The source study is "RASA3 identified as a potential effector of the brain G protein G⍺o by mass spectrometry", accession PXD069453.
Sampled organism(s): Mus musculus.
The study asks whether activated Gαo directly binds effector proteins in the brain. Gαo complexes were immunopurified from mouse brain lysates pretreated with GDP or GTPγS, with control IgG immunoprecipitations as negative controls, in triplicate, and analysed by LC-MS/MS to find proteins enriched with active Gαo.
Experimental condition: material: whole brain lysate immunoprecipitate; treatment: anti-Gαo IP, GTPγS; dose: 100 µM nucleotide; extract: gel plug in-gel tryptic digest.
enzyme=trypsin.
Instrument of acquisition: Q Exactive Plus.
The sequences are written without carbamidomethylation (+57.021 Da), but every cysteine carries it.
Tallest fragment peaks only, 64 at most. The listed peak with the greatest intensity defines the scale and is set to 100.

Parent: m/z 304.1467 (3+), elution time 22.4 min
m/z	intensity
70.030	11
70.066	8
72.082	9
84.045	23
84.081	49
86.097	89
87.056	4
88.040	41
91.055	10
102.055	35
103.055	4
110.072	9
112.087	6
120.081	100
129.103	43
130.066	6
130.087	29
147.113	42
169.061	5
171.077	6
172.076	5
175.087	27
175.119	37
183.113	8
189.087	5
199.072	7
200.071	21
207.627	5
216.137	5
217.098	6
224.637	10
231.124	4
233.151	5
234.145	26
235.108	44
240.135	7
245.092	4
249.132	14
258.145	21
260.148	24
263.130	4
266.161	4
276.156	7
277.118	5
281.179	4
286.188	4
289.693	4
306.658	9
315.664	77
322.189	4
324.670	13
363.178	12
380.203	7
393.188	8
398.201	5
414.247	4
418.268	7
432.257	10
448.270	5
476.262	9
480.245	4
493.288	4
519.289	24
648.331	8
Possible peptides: {"DFESEKR": "confident, 99%"}
Modifications: none | Theoretical neutral mass: 909.4192 Da | Mass error: -1.0 ppm | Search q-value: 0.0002 | Taxon: Mus musculus | Residues whose order the peaks leave open: E5-K6
Fragment assignments:
* 84.05 = imm(E-H2O)
* 84.08 = imm(K-NH3)
* 88.04 = a1
* 102.06 = imm(E)
* 112.09 = imm(R-NH3)
* 120.08 = imm(F)
* 175.12 = y1
* 207.63 = y3-H2O^2+
* 235.11 = a2
* 245.09 = b2-H2O
* 260.15 = y4^2+
* 286.19 = y2-NH3
* 315.66 = y5-H2O^2+
* 324.67 = y5^2+
* 398.20 = y6^2+
* 414.25 = y3-H2O
* 432.26 = y3
* 519.29 = y4
* 648.33 = y5